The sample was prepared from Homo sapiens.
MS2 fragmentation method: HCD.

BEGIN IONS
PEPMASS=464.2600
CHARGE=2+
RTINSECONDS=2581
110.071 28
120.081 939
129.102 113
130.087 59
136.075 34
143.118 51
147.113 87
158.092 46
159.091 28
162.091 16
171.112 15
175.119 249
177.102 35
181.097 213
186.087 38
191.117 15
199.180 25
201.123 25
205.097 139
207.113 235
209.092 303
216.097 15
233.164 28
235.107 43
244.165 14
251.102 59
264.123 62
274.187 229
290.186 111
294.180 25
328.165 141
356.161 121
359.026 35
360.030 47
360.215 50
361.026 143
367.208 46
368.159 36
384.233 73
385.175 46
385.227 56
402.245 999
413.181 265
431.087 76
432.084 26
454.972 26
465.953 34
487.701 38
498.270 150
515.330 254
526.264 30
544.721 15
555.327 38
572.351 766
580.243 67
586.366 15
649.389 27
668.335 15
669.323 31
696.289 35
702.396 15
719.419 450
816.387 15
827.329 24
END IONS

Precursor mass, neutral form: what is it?
926.505 Da; that is (m/z − 1.00728) times 2.

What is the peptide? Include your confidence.
(-17.03)-QPFGIQVR
Assignment confidence: probable

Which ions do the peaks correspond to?
| m/z | ion |
|---|---|
| 120.081 | imm. F |
| 143.118 | int. GI-CO |
| 158.092 | y1-NH3 |
| 171.112 | int. GI |
| 175.119 | y1 |
| 177.102 | int. FG-CO |
| 181.097 | a2 |
| 205.097 | int. FG |
| 209.092 | b2 |
| 274.187 | y2 |
| 328.165 | a3 |
| 356.161 | b3 |
| 360.215 | y6 2+ |
| 384.233 | y3-H2O |
| 402.245 | y3 |
| 413.181 | b4 |
| 498.270 | a5 |
| 515.330 | y4 |
| 526.264 | b5 |
| 555.327 | y5-NH3 |
| 572.351 | y5 |
| 702.396 | y6-NH3 |
| 719.419 | y6 |

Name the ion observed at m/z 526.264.
Ion b5 is the peak at m/z 526.264: the first 5 residues (QPFGI), charge 1+.

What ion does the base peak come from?
What appears at m/z 402.245 is y3, namely the last 3 residues (QVR), charge 1+.

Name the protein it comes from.
Corepressor interacting with RBPJ 1 (CIR1, Q86X95), residues 117 to 124.

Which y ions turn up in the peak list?
y1, y2, y3, y4, y5 and y6.